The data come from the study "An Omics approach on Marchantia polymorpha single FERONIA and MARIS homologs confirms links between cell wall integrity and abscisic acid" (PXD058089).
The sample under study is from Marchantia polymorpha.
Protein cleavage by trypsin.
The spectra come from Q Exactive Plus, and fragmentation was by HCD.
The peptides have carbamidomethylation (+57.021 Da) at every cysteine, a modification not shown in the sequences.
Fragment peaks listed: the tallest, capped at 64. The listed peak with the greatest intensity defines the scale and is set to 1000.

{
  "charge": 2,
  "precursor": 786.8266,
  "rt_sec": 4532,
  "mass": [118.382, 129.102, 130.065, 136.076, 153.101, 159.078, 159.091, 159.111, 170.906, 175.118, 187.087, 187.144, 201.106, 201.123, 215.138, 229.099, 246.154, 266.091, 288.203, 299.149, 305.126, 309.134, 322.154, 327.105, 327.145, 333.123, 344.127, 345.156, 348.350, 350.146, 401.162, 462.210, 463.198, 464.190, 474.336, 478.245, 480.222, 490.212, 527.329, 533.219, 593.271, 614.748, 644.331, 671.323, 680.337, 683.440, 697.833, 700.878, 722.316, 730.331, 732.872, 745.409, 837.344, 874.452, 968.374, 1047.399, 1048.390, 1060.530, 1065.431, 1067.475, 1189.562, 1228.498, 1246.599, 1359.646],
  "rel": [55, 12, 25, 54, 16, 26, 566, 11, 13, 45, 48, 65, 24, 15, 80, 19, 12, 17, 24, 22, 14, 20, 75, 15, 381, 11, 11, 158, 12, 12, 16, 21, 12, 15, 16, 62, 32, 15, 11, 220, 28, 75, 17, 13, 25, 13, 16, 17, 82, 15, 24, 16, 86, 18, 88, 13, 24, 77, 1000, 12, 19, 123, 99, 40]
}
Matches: {"GTWYPMDEDMTAR": "almost certain"}
Formula: C67H97N17O23S2
Mass error: +0.1 ppm
Bond coverage: 10 of 12
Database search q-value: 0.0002
Protein's organism: Marchantia polymorpha
Peak assignments: 136.076 immonium Y; 159.078 b(2); 159.091 immonium W; 175.118 y(1); 201.106 int(PM-28); 229.099 int(PM); 246.154 y(2); 327.145 b(3)-18; 344.127 int(PMD); 345.156 b(3); 478.245 y(4); 490.212 b(4)-18; 533.219 y(9)^2; 593.271 y(5); 614.748 y(10)^2; 722.316 y(6); 837.344 y(7); 968.374 y(8); 1065.431 y(9); 1228.498 y(10)